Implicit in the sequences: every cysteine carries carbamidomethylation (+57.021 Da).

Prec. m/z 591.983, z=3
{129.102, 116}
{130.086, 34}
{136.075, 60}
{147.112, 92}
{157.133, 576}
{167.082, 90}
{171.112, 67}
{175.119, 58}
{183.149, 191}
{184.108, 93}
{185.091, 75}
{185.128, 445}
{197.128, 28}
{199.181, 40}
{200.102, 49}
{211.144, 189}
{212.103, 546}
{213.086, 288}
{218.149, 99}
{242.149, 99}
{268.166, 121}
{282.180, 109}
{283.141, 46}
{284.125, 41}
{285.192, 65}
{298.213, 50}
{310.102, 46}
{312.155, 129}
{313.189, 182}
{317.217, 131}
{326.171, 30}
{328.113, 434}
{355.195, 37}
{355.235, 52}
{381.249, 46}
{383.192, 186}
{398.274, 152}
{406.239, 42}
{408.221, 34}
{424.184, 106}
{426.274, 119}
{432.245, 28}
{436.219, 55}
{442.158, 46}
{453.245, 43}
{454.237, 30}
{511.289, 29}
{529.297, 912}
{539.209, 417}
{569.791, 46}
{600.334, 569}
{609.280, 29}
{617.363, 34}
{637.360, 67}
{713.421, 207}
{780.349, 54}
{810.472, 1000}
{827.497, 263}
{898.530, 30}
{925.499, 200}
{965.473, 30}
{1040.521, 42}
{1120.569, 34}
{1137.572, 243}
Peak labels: y1 +K = 147.112, y2 +A = 218.149, y3 +V = 317.217, y4 +D = 432.245, y5 +P = 529.297, y6 +A = 600.334, y7 +L = 713.421, y8 +P = 810.472, y9 +D = 925.499, y10 +D = 1040.521, y11 +P = 1137.572, b2 +AL = 185.128, b3 +L = 298.213, b4 +G = 355.235, b5 +A = 426.274, b7 +PN = 637.360, y1-H2O = 129.102, y1-NH3 = 130.086, y5-H2O = 511.289, a2 = 157.133, a5 = 398.274, int(LG) = 171.112, int(PL-CO) = 183.149, int(PN-CO) = 184.108, int(PD-CO) = 185.091, int(PL) = 211.144, int(PN) = 212.103, int(PD) = 213.086, int(LGA) = 242.149, int(PLA) = 282.180, int(APN) = 283.141, int(APD) = 284.125, int(PDV) = 312.155, int(DPL) = 326.171, int(PDD) = 328.113, int(APDV) = 383.192, int(PNPD) = 424.184, int(NPDD) = 442.158, int(PNPDD) = 539.209
Rank 1: ALLGAPNPDDPLAPDVAK (0.99)
Elemental formula: C79H128N20O26
Theoretical neutral mass: 1772.9309 Da
Matched intensity: 84%
Bonds covered: 15 of 17
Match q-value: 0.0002
Peptide ends: one end was not made by the enzyme
Residues the ladder does not order: A1-L2, P6-N7

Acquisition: The biological source of the sample is Sordaria macrospora. The sample: strain: R19027 (wild type); genotype: wild type; genome: PRJNA391581; material: mycelium; time: 7 days; medium: BMM liquid medium; method: trypsin digestion, pH 8. Proteolytic enzyme: trypsin.